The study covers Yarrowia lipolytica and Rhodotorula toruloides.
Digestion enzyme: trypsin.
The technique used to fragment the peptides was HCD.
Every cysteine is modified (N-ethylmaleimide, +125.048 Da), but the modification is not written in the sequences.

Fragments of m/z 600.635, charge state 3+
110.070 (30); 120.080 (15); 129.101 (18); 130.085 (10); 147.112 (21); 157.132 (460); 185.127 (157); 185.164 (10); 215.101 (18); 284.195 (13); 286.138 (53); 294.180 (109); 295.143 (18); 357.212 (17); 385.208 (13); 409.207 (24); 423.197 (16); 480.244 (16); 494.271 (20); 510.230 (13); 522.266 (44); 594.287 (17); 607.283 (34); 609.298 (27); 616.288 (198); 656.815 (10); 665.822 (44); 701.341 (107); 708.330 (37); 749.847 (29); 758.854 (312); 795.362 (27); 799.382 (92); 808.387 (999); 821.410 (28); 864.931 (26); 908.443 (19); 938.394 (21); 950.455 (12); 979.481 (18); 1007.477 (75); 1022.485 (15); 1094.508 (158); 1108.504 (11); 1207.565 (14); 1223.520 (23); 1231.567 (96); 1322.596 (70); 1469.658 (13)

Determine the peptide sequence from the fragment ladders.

The precursor ion at m/z 600.635 carries charge 3+, so its neutral mass is 1798.883 Da.

y ions in order from the C-terminus, measured from water plus a proton (19.018):
y1 147.112: +128.094 = K
y2 294.180: +147.068 = F
y3 409.207: +115.027 = D
y4 480.244: +71.037 = A
y5 594.287: +114.043 = N
y6 708.330: +114.043 = N
y7 821.410: +113.080 = L/I
y8 950.455: +129.045 = E
y9 1007.477: +57.022 = G
y10 1094.508: +87.031 = S
y11 1231.567: +137.059 = H
What remains between the final y ion and the whole peptide (MH+)? 568.32 = a gap that this step does not resolve

The b ladder begins at 1.007 (a proton) and is read from the N-terminus:
b2 185.127: +184.120 = a gap, perhaps A + L/I
b3 284.195: +99.068 = V
b? 979.481: +695.286 = a gap that this step does not resolve

Given the precursor mass, the b ion at 284.195 and the y ion at 1231.567 break bonds that are 285.14 apart: a gap, perhaps E + R, or V + W

Together the steps give {184.120}V{285.14}HSGELNNADFK, with each open stretch written as its mass. I and L are not distinguished.

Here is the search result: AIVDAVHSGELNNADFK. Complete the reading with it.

Gap 184.120 -> AI (184.121)
Gap 285.14 -> DAV (285.132)
Its calculated mass is 1798.885 Da, and the precursor gives 1798.883.

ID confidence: 0.99
Labelled peaks: 808.387 (y(15)++), 157.132 (a(2)), 758.854 (y(14)++), 616.288 (y(11)++), 1094.508 (y(10)), 185.127 (b(2)), 294.180 (y(2)), 701.341 (y(13)++), 1231.567 (y(11)), 799.382 (y(15)-H2O++), 1007.477 (y(9)), 286.138 (VDA internal), 665.822 (y(12)++), 708.330 (y(6)), 607.283 (y(11)-H2O++), 110.070 (imm. H), 749.847 (y(14)-H2O++), 821.410 (y(7)), 864.931 (y(16)++), 409.207 (y(3)), 147.112 (y(1)), 979.481 (b(10)), 215.101 (VD internal), 129.101 (y(1)-H2O), 594.287 (y(5)), 480.244 (y(4)), 423.197 (DAVH internal), 120.080 (imm. F), 284.195 (b(3)), 385.208 (VDAV internal), 950.455 (y(8)), 130.085 (y(1)-NH3), 656.815 (y(12)-H2O++)